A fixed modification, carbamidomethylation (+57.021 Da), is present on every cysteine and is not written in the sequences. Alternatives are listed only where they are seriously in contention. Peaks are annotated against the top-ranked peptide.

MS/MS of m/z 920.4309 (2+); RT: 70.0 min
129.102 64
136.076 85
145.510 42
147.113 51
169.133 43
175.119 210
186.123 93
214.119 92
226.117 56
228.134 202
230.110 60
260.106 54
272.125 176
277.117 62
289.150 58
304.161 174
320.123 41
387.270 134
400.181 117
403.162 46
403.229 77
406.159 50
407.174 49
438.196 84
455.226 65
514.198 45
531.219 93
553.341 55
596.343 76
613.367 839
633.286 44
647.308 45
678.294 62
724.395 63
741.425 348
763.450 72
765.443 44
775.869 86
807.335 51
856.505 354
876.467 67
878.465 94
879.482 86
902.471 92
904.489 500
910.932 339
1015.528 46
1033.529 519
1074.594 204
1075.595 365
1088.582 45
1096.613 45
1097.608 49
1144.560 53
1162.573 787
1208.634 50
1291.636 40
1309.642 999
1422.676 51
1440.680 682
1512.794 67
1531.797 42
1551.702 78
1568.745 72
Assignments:
175.119 y1 +R
304.161 y2 +E
403.229 y3 +V
613.367 y5 +PL
741.425 y6 +Q
904.489 y7 +Y
1033.529 y8 +E
1162.573 y9 +E
1309.642 y10 +F
1440.680 y11 +M
1568.745 y12 +Q
272.125 b3 +GDV
400.181 b4 +Q
531.219 b5 +M
678.294 b6 +F
807.335 b7 +E
596.343 y5-NH3
724.395 y6-NH3
1015.528 y8-H2O
1144.560 y9-H2O
1291.636 y10-H2O
1422.676 y11-H2O
1551.702 y12-NH3
775.869 y12-H2O(2+)
514.198 b5-NH3
226.117 int(QP)
228.134 int(VQ)
260.106 int(QM)
277.117 int(FE)
406.159 int(FEE)
407.174 int(QMF)
136.076 Imm-Y
Best candidate: GDVQMFEEYQPLVER, secure
Modifications: none; Theoretical neutral mass: 1838.8509 Da; Matched intensity: 69%; Cleavages seen: 11 of 14; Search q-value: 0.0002; Protein: Protein translocase subunit SecA (secA, D8DT73); Location: 323-337; Observed mass: 1838.847 Da

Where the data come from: The material is from Segatella baroniae B14. Sample details: strain: B14; material: cells; medium: M2-B. Proteolysis: trypsin. Tandem mass spectra were obtained on Q Exactive HF by means of HCD fragmentation.